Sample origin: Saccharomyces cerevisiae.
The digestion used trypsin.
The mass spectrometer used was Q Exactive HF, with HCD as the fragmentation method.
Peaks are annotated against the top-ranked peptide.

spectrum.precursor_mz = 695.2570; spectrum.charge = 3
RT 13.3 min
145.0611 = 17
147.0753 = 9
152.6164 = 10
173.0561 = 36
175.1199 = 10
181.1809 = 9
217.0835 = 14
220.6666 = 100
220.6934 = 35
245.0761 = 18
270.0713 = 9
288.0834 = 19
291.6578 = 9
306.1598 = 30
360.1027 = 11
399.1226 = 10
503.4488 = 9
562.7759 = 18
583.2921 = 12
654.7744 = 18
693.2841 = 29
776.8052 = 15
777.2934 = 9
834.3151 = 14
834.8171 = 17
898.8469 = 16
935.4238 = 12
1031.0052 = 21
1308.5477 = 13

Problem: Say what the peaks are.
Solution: y1 +R (175.12); y2 +M (306.16); y5 +EEE (693.28); y7 +NK (935.42); y10 +DEE (1308.55); y10^2 (654.77); y12^2 +DE (776.81); y13^2 +D (834.32); y14^2 +E (898.85); b2 +DG (173.06); b3 +D (288.08); b3-H2O (270.07); b4-H2O (399.12); a2 (145.06); int DE-CO (217.08); int DE (245.08); int DED (360.10); y13^2 13C (834.82)

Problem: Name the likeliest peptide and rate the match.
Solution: DGDEDDEDEENKEEEMR
Estimated confidence: 99%
Runners-up: none

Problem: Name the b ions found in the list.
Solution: b2 and b3.

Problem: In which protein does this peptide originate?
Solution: Ribosomal RNA-processing protein 1 (RRP1, P35178), residues 187 to 203.

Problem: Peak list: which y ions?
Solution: y1, y2, y5, y7, y10, y12, y13 and y14.